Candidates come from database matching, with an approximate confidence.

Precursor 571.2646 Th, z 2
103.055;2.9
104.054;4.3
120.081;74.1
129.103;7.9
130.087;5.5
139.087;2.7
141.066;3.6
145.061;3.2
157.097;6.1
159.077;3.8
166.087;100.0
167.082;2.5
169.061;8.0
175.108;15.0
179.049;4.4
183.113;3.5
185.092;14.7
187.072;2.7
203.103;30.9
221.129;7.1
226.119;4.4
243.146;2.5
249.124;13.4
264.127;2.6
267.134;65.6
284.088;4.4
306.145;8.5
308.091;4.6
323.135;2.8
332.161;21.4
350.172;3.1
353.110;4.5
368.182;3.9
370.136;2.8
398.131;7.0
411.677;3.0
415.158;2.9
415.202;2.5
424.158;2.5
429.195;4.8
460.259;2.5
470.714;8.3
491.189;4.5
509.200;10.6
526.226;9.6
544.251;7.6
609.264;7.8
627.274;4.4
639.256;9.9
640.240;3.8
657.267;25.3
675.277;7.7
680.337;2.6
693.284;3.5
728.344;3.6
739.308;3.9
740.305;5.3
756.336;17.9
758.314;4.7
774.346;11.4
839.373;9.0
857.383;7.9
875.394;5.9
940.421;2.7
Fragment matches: 166.087 -> y1 +F | 267.134 -> y2 +T | 368.182 -> y3 +T | 187.072 -> b2 +EG | 675.277 -> b6 | 774.346 -> b7 +V | 875.394 -> b8 +T | 249.124 -> y2-H2O | 350.172 -> y3-H2O | 169.061 -> b2-H2O | 284.088 -> b3-H2O | 398.131 -> b4-H2O | 526.226 -> b5-H2O | 657.267 -> b6-H2O | 756.336 -> b7-H2O | 857.383 -> b8-H2O | 429.195 -> b8-H2O^2+ | 159.077 -> a2 | 175.108 -> int. TT-CO | 185.092 -> int. TT-H2O | 203.103 -> int. TT | 243.146 -> int. NK | 460.259 -> int. KMVT | 104.054 -> Imm-M | 120.081 -> Imm-F
Match: EGDNKMVTTF
Reliability: almost certain
Formula: C48H76N12O18S; Mass error: +2.2 ppm; Explained intensity: 69%; Backbone bonds with an ion: 5 of 9; Species: Mus musculus; Observed mass: 1140.515 Da

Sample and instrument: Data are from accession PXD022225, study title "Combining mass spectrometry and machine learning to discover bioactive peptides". This one is from Mus musculus. Peptidome map of seven metabolically active mouse tissues (liver, muscle, ileum, brain, pancreas, epididymal and subcutaneous fat) from four diabetes-research mouse groups: leptin receptor-deficient db/db versus db/+ on C57BL/KS, and C57BL/6J on low-fat versus high-fat diet, with 12 animals per group. The data were used to train a machine learning model that ranks candidate bioactive peptides, some of which were then tested for function. Conditions of this sample: material: liver; strain: C57BL/KS; genotype: Lepr db/+; health: lean control; time: age 15 weeks. The analysis was done without digesting the sample with a protease. The experiment used HCD for fragmentation.